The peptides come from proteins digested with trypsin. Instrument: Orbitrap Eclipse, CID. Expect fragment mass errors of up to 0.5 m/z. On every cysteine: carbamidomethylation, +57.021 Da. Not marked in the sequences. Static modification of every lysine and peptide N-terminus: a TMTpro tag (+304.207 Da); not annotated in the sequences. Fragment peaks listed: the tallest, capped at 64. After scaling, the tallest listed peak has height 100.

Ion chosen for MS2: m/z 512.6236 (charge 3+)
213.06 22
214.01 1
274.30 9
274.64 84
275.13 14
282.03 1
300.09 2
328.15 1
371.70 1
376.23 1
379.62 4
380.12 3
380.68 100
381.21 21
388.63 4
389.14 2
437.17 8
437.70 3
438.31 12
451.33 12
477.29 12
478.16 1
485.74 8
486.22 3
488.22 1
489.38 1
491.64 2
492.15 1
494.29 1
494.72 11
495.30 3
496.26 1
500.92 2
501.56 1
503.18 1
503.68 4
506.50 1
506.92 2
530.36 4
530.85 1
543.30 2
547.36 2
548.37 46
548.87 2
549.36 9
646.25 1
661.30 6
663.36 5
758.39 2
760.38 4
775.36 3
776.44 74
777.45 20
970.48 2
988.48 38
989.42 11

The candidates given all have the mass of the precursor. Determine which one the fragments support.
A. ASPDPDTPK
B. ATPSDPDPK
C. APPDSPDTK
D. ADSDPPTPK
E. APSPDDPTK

B: ATPSDPDPK. Matched b and y ions: 5 for A, 13 for B, 2 for C, 6 for D and 2 for E.

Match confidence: confident
Assigned peaks: y(4) 2+ (380.68), y(2) 2+ (274.64), b(5) (776.44), y(2) (548.37), b(7) (988.48), b(5) iso1 (777.45), y(5) 2+ (438.31), y(1) (451.33), b(2) (477.29), b(7) iso1 (989.42), b(7) 2+ (494.72), b(6) 2+ (437.17), b(7)-H2O 2+ (485.74), b(4) (661.30), y(3) (663.36), y(4) (760.38), b(5)-H2O 2+ (379.62), b(5) 2+ (388.63), b(5)-H2O (758.39), b(7)-H2O (970.48), b(2) iso1 (478.16)